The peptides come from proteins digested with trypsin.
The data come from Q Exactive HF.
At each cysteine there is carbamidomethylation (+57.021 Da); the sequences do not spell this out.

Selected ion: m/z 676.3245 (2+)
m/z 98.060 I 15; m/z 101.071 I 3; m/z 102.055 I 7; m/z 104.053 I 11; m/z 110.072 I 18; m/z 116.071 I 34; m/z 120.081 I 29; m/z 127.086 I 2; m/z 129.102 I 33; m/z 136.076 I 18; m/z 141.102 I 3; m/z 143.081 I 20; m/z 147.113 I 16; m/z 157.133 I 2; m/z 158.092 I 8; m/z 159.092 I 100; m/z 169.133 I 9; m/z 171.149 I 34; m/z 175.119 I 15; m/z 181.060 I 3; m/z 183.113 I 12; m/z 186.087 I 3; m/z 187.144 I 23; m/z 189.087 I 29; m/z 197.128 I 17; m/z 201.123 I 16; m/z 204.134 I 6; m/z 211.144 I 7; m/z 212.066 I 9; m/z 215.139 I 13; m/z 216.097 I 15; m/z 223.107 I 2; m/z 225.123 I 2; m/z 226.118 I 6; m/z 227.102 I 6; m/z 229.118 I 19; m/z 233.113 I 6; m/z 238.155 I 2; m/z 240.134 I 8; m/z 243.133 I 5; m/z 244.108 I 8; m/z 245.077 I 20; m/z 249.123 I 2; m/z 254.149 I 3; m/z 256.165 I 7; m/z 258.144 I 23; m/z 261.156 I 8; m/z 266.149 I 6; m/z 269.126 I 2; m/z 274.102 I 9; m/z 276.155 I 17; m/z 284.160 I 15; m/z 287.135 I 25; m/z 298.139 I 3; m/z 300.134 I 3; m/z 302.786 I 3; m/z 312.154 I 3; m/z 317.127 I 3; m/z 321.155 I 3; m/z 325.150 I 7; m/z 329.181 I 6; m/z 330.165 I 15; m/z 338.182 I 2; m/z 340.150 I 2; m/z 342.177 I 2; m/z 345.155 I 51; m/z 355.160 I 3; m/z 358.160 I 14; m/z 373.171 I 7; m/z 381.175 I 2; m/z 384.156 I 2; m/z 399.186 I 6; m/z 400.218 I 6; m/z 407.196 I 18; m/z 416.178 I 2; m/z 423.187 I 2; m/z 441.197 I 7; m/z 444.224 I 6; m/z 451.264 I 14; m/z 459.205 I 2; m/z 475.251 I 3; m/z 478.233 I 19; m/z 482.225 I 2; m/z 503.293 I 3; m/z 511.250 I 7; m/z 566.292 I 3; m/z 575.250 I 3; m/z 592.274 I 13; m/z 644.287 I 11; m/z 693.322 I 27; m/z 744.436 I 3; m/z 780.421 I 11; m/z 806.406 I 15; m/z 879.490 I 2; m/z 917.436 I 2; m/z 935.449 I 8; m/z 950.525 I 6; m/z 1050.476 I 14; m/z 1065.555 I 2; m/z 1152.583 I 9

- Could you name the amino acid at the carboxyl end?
  It is lysine (K).

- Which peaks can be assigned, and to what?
  y(1) at 147.113, y(2) at 276.155, y(3) at 407.196, y(4) at 478.233, y(5) at 592.274, y(6) at 693.322, y(7) at 806.406, y(8) at 935.449, y(9) at 1050.476, b(2) at 189.087, y(1)-H2O at 129.102, y(2)-H2O at 258.144, y(5)-NH3 at 575.250, y(8)-H2O at 917.436, b(3)-H2O at 284.160, b(4)-H2O at 399.186, int. TNA-H2O at 269.126, int. TNA at 287.135, int. TLD-H2O at 312.154, int. NAM at 317.127, int. LTN at 329.181, int. TLD at 330.165, int. LDE-H2O at 340.150, int. LDE at 358.160, int. LTNA at 400.218, int. TLDE at 459.205, imm. E at 102.055, imm. M at 104.053

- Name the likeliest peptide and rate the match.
  STLDELTNAMEK
Probability correct: 99%

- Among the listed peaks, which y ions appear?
  y1, y2, y3, y4, y5, y6, y7, y8 and y9.

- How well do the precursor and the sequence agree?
  +0.6 ppm, based on a calculated m/z of 676.3241.

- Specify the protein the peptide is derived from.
  Outer spore wall assembly protein SHE10 (SHE10, P53075), residues 383 to 394.

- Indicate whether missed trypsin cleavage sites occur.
  Zero missed sites.